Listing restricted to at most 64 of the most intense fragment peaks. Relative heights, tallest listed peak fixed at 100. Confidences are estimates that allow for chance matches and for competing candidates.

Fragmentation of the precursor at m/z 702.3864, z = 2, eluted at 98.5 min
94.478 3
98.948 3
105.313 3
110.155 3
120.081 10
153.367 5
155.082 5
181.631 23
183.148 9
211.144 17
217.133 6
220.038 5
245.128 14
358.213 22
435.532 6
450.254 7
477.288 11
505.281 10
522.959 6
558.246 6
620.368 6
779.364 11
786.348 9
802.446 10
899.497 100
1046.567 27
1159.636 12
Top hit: FPIFPGETVQLR (90%)
Mods: none
Calculated mass: 1402.7609 Da
Mass error: -1.9 ppm
Matched intensity: 74%
Backbone bonds with an ion: 4 of 11
Neutral mass: 1402.758 Da
Stretches of unproven order: F1-P2, G6-R12
Fragment annotation:
94.478 3 none
98.948 3 none
105.313 3 none
110.155 3 none
120.081 10 imm F
153.367 5 none
155.082 5 int(PG)
181.631 23 none
183.148 9 int(PI-CO)
211.144 17 int(PI)
217.133 6 a_2
220.038 5 none
245.128 14 b_2
358.213 22 b_3
435.532 6 none
450.254 7 y_8(2+)
477.288 11 a_4
505.281 10 b_4
522.959 6 none
558.246 6 none
620.368 6 none
779.364 11 none
786.348 9 none
802.446 10 y_7
899.497 100 y_8
1046.567 27 y_9
1159.636 12 y_10

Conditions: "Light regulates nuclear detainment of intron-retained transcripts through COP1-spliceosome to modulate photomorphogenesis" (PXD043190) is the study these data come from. Sample source (organism): Arabidopsis thaliana. Recorded for this sample: genotype: DCS1 overexpression (YFP tag); treatment: immunoprecipitation bait DCS1 (YFP tag). The enzyme used for digestion was trypsin. Spectra were acquired by HCD fragmentation; the instrument was Orbitrap Fusion.